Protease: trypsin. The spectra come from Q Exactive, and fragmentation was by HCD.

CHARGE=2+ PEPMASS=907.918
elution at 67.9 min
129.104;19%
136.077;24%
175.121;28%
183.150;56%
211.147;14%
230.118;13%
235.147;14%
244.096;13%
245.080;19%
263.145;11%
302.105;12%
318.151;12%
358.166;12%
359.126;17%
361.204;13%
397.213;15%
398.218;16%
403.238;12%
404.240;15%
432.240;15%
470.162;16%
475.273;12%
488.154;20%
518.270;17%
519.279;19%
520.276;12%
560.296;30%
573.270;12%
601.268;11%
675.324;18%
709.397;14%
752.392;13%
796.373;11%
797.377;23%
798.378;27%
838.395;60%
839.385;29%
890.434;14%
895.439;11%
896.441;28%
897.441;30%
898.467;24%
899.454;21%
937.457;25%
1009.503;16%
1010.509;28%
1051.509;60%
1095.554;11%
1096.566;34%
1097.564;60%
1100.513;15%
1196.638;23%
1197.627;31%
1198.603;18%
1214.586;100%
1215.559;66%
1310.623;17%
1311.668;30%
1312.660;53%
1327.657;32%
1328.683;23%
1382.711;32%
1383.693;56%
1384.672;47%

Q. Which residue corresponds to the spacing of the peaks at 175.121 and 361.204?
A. The observed gap, 186.083, agrees with the residue mass of tryptophan (W), 186.079.

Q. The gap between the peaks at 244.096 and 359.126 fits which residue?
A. It works out to 115.030, which fits aspartate (D) (residue mass 115.027).

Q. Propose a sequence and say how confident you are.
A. {"GGEDEIYNVYDQAWR": 0.99}

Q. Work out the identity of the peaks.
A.
175.121  y1
361.204  y2
432.240  y3
560.296  y4
675.324  y5
838.395  y6
937.457  y7
1051.509  y8
1214.586  y9
1327.657  y10
244.096  b3
359.126  b4
488.154  b5
1310.623  y10-NH3
470.162  b5-H2O
358.166  internal-DEI
136.077  imm(Y)

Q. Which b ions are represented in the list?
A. b3, b4 and b5.

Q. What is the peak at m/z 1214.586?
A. The peak at m/z 1214.586 is y9: the last 9 residues (YNVYDQAWR), charge 1+.

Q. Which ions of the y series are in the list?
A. y1, y2, y3, y4, y5, y6, y7, y8, y9 and y10.

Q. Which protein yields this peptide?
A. SNW domain-containing protein 1 (SNW1, Q13573), residues 424 to 438.